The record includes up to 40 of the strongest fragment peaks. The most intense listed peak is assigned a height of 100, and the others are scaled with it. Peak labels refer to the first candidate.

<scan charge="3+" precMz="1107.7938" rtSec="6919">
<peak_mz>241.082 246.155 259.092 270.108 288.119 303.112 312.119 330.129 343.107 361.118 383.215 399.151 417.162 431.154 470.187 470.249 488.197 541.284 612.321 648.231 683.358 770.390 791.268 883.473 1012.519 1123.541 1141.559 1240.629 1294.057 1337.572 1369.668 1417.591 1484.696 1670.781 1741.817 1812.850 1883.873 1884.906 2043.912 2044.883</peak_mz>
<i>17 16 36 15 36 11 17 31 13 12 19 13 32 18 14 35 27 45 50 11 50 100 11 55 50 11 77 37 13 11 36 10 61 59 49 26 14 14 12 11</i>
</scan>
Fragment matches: 246.155 (y2 +AR), 383.215 (y3 +H), 470.249 (y4 +S), 541.284 (y5 +A), 612.321 (y6 +A), 683.358 (y7 +A), 770.390 (y8 +S), 883.473 (y9 +L), 1012.519 (y10 +E), 1141.559 (y11 +E), 1240.629 (y12 +V), 1369.668 (y13 +E), 1484.696 (y14 +D), 1670.781 (y15 +W), 1741.817 (y16 +A), 1812.850 (y17 +A), 1883.873 (y18 +A), 2043.912 (y19 +C(cam)), 1294.057 (y26++), 1337.572 (y27++ +S), 1417.591 (y28++ +C(cam)), 288.119 (b3 +SAE), 417.162 (b4 +E), 488.197 (b5 +A), 648.231 (b6 +C(cam)), 1123.541 (y11-H2O), 270.108 (b3-H2O), 399.151 (b4-H2O), 470.187 (b5-H2O), 241.082 (internal EE-H2O), 259.092 (internal EE), 303.112 (internal C(cam)AA), 312.119 (internal AEE-H2O), 330.129 (internal AEE), 343.107 (internal EAC(cam)-H2O), 361.118 (internal EAC(cam)), 431.154 (internal WDE)
Assignment: SAEEAC(cam)SGGGGDAEC(cam)AAAWDEVEELSAAASHAR (confidence 99%)
PTMs: carbamidomethylation on C6 and carbamidomethylation on C15
Chemical formula: C132H201N41O56S2
Theoretical neutral mass: 3320.3582 Da
Error: +0.4 ppm
Share of listed intensity explained: 97%
Bonds covered: 23 of 32
Organism: Glycine max
Precursor neutral mass: 3320.360 Da

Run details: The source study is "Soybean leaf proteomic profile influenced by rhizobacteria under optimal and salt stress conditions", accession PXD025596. The material is from Glycine max. The sample: material: leaf; setting: growth chamber, vermiculite; time: 28 days after planting. Protease for the digest: trypsin. MS instrument: Q Exactive HF.